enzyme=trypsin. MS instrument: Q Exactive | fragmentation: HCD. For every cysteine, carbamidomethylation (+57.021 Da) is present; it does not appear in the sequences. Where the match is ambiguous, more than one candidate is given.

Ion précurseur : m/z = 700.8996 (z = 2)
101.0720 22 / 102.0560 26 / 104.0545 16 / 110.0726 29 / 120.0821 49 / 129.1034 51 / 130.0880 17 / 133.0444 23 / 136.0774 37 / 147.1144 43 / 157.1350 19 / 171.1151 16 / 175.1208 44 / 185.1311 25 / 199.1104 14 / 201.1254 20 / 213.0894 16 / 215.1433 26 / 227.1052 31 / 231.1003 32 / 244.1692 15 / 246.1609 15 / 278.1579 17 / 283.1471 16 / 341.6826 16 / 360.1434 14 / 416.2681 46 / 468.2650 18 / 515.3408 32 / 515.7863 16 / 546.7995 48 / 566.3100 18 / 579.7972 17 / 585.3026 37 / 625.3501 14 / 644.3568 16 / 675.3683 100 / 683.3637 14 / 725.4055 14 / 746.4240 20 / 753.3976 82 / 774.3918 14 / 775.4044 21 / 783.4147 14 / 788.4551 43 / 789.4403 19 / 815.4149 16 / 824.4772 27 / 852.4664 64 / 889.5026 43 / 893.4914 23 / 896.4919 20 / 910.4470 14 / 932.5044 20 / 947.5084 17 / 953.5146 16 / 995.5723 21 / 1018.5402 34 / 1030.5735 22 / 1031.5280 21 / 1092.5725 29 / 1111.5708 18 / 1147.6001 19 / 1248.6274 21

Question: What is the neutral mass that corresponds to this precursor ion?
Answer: Evaluating 2 × (m/z − 1.00728) gives 1399.785 Da.

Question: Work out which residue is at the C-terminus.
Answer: That is lysine (K).

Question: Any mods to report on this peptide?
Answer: Modifications to report: none.

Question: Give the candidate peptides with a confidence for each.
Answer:
#1 IGVTHFQLVQMK (0.99)

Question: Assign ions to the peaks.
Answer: 129.1034 is y1-H2O, 120.0821 is imm(F), 147.1144 is y1, 110.0726 is imm(H), 893.4914 is y7, 101.0720 is imm(Q), 1030.5735 is y8, 995.5723 is b9, 746.4240 is y6, 896.4919 is b8, 566.3100 is y9++, 130.0880 is y1-NH3, 278.1579 is y2, 104.0545 is imm(M), 644.3568 is y11++, 171.1151 is b2, 515.7863 is y8++, 783.4147 is b7